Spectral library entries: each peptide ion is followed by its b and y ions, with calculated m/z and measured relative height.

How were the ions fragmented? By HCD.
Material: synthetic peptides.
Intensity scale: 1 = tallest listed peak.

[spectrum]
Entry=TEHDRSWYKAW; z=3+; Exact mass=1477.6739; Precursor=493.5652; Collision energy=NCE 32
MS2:
pk 1075.459 0.289 <b8>, pk 912.396 0.197 <b7>, pk 689.320 0.146 <y10++>, pk 637.799 0.329 <b10++>, pk 624.799 0.909 <y9++>, pk 602.281 0.256 <b9++>, pk 567.293 0.097 <y4>, pk 556.270 0.436 <y8++>
pk 498.756 0.101 <y7++>, pk 456.702 0.102 <b7++>, pk 404.229 0.228 <y3>, pk 368.156 0.147 <b3>, pk 276.134 0.407 <y2>, pk 231.098 0.359 <b2>, pk 205.097 1.000 <y1>

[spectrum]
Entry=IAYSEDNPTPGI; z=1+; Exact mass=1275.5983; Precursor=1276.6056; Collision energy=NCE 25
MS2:
pk 1163.521 0.017 <y11>, pk 1145.511 0.087 <b11>, pk 1092.484 0.099 <y10>, pk 1088.490 0.040 <b10>, pk 991.437 0.981 <b9>, pk 929.421 0.160 <y9>, pk 890.389 0.146 <b8>, pk 842.389 0.042 <y8>
pk 793.336 0.780 <b7>, pk 713.346 0.058 <y7>, pk 679.293 0.239 <b6>, pk 598.320 0.315 <y6>, pk 564.266 0.075 <b5>, pk 484.277 0.889 <y5>, pk 435.224 0.040 <b4>, pk 387.224 0.051 <y4>
pk 348.192 0.047 <b3>, pk 286.176 1.000 <y3>, pk 185.128 0.011 <b2>

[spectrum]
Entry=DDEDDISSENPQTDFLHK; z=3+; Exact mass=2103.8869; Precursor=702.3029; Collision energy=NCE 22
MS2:
pk 1099.553 0.009 <y9>, pk 985.510 0.041 <y8>, pk 937.924 0.084 <y16++>, pk 888.457 0.015 <y7>, pk 873.402 0.153 <y15++>, pk 815.889 0.096 <y14++>, pk 790.274 0.009 <b7>, pk 760.399 0.015 <y6>
pk 758.376 0.086 <y13++>, pk 703.242 0.010 <b6>, pk 701.833 1.000 <y12++>, pk 658.318 0.060 <y11++>, pk 614.801 0.020 <y10++>, pk 590.158 0.058 <b5>, pk 550.280 0.040 <y9++>, pk 493.259 0.063 <y8++>
pk 475.131 0.038 <b4>, pk 360.104 0.065 <b3>, pk 284.172 0.011 <y2>, pk 231.061 0.101 <b2>, pk 147.113 0.017 <y1>

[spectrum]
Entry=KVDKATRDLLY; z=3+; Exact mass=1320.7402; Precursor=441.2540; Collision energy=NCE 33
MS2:
pk 1027.589 0.036 <b9>, pk 914.505 0.069 <b8>, pk 851.462 0.028 <y7>, pk 780.425 0.036 <y6>, pk 597.330 0.040 <y10++>, pk 570.840 0.162 <b10++>, pk 514.298 0.342 <b9++>, pk 457.756 0.291 <b8++>
pk 426.235 0.026 <y7++>, pk 343.198 0.095 <b3>, pk 295.165 0.035 <y2>, pk 182.081 1.000 <y1>